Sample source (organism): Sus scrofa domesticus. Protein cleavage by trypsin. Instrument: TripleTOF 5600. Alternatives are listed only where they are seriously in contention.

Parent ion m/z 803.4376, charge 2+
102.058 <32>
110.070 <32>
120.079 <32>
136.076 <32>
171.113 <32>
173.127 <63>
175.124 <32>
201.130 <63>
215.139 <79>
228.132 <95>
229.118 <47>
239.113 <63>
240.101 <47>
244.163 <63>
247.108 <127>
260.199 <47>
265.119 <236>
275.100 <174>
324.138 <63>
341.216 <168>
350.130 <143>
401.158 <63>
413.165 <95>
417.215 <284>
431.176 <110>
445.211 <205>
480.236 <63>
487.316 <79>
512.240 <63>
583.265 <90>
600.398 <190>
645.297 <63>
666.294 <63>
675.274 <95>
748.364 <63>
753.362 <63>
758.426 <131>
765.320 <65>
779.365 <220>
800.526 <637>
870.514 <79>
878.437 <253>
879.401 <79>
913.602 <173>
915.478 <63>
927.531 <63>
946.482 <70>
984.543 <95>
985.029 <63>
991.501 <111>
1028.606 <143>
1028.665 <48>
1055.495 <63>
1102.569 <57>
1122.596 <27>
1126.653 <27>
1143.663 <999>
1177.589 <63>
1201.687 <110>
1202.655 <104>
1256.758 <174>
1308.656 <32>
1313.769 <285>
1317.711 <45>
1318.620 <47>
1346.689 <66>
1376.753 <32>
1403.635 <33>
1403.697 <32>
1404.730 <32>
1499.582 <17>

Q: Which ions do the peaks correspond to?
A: y2 +LK at 260.20, y4 +NL at 487.32, y5 +L at 600.40, y7 +SL at 800.53, y8 +I at 913.60, y10 +DD at 1143.66, y11 +I at 1256.76, y12 +G at 1313.77, b3 +EYG at 350.13, b12 at 1346.69, y10-NH3 at 1126.65, b2-H2O at 275.10, b4-H2O at 445.21, b6-H2O at 675.27, a2 at 265.12, int. GI at 171.11, int. ID at 229.12, int. DDIS at 431.18, immonium Y at 136.08

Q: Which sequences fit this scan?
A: EYGIDDISLLNLLK
Confidence: 0.99
Not ruled out: nothing close

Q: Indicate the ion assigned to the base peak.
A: m/z 1143.663 is assigned as y10, that is, the last 10 residues (DDISLLNLLK), charge 1+.

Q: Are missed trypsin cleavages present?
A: There are none.